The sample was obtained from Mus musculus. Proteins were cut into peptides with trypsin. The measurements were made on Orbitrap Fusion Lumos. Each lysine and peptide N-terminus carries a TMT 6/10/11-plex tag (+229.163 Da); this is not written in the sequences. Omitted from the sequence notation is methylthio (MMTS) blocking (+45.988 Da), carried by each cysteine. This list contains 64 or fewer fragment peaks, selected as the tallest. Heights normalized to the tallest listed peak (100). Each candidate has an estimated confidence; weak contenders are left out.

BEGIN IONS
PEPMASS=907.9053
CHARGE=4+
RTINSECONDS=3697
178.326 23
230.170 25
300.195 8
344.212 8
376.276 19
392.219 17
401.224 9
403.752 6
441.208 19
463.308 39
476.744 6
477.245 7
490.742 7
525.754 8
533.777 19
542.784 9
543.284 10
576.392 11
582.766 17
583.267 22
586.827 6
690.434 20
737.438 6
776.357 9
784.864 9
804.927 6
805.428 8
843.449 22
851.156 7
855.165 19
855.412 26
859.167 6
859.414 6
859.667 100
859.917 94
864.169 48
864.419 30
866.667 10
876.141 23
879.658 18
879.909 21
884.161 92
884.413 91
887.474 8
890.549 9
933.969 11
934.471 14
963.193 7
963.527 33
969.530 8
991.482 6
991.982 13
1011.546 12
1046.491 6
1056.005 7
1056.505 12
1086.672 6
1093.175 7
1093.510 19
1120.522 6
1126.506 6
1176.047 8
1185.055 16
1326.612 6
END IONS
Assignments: 230.170 = intact tag; 300.195 = b3++; 344.212 = b1; 376.276 = y1; 392.219 = b5-H3PO4++; 441.208 = b5++; 463.308 = y2; 490.742 = b6++; 542.784 = b8-H3PO4++; 543.284 = b8-H3PO4++ isotope; 576.392 = y3; 582.766 = b8-H2O++; 583.267 = b8-H2O++ isotope; 690.434 = y4; 890.549 = y6; 969.530 = b7-H3PO4; 1046.491 = y16-H3PO4++; 1086.672 = y8
Assignment: NVRS(+79.97)DVSDQEEDEES(+79.97)ERCPVSINLSK (prob. 85%); or NVRS(+79.97)DVS(+79.97)DQEEDEESERCPVSINLSK (prob. 15%)
The site of the modification is ambiguous.
Mods: phosphorylation on S4 and phosphorylation on S15 | Monoisotopic mass: 3627.5877 Da | Precursor mass error: +1.2 ppm | Explained intensity: 22% | Bond coverage: 10 of 25 | Protein match: Pericentriolar material 1 protein (Pcm1, Q9R0L6) | Residues: 1763-1788 | Species: Mus musculus